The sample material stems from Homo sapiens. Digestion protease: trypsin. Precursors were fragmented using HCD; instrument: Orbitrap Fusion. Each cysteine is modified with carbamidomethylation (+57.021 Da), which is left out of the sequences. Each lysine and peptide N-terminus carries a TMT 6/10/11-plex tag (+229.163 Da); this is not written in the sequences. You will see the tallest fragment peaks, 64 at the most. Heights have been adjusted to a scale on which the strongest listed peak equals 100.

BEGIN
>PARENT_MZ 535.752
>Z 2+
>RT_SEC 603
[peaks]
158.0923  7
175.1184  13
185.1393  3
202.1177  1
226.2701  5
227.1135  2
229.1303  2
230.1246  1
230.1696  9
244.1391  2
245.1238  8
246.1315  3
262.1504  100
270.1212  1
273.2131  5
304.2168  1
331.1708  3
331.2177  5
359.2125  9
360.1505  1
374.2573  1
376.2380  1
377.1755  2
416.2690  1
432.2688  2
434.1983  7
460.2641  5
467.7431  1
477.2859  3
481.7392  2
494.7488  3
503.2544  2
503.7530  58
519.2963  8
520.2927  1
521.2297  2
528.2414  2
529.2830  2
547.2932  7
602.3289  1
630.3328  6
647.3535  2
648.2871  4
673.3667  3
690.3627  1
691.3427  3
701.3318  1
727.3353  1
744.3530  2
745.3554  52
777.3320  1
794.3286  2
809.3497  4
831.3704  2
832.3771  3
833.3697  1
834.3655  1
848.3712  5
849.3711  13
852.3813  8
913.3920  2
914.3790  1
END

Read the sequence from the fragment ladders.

The precursor at m/z 535.752 with charge 2+ has a neutral mass of 1069.489 Da.

Here is the y series, read from the C-terminus and starting from water plus a proton (19.018):
y1 175.1184: +156.1006 = R
y2 262.1504: +87.0320 = S
y3 377.1755: +115.0251 = D
From: last y ion; to: whole peptide (MH+); difference: 693.32 = a gap (residues unknown)

The b ions, taken from the N-terminus, build up from a proton (1.007):
b1 359.2125: +358.2052 = E with the terminal +229.16
b2 460.2641: +101.0516 = T
b3 547.2932: +87.0291 = S
b5 809.3497: +262.0565 = maybe D + M(+15.99); order not shown
Step from the final b ion to the whole peptide (MH+ - H2O): 243.14 = maybe R + S; order not shown

b 547.2932 plus y 377.1755 differs from the neutral mass plus two protons by 147.04 = M(+15.99)

The sequence assigned to this spectrum is ETSM[+15.9949]DSR, and its computed mass is 1069.491 Da.

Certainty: almost certain
Peak labels: 158.09 is y1-NH3 | 175.12 is y1 | 230.17 is tag ion | 244.14 is y2-H2O | 245.12 is y2-NH3 | 262.15 is y2 | 331.22 is a1 | 359.21 is b1 | 360.15 is y3-NH3 | 377.18 is y3 | 432.27 is a2 | 460.26 is b2 | 503.75 is p-CH4SO++ | 519.30 is a3 | 529.28 is b3-H2O | 547.29 is b3 | 630.33 is b4-CH4SO | 745.36 is b5-CH4SO | 809.35 is b5